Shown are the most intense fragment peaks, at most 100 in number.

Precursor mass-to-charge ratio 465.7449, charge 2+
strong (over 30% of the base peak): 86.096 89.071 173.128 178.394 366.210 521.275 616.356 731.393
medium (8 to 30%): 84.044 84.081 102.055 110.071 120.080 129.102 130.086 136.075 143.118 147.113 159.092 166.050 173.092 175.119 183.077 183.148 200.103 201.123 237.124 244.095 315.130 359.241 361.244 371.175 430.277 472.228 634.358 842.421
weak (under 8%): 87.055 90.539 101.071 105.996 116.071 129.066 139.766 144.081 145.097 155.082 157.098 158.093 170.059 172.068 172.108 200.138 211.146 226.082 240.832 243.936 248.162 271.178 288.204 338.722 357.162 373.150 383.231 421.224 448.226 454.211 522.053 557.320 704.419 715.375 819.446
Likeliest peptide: AQDWAAIR
Estimated confidence: secure, 99%
Elemental formula: C41H63N13O12; Calculated monoisotopic mass: 929.4719 Da; Backbone bonds with an ion: 6 of 7; From protein: Deoxyribonuclease-1-like 2 (DNASE1L2, Q92874); Protein positions: 214-221; Species: Homo sapiens; Residues whose order the peaks leave open: A1-Q2
Marked peaks:
  175.119 y1
  288.204 y2
  359.241 y3
  430.277 y4
  616.356 y5
  731.393 y6
  200.103 b2
  315.130 b3
  158.093 y1-NH3
  271.178 y2-NH3
  842.421 y7-NH3
  421.224 y7-H2O(2+)
  183.077 b2-NH3
  172.108 a2
  373.150 internal DWA
  84.044 immonium Q-NH3
  86.096 immonium L/I
  101.071 immonium Q
  159.092 immonium W

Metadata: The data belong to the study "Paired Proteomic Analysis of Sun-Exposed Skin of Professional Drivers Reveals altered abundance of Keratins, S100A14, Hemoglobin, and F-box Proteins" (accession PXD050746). Organism(s): Homo sapiens. Peptides were produced with trypsin as the protease. The instrument in this experiment was Orbitrap Fusion Lumos; ions were fragmented by HCD.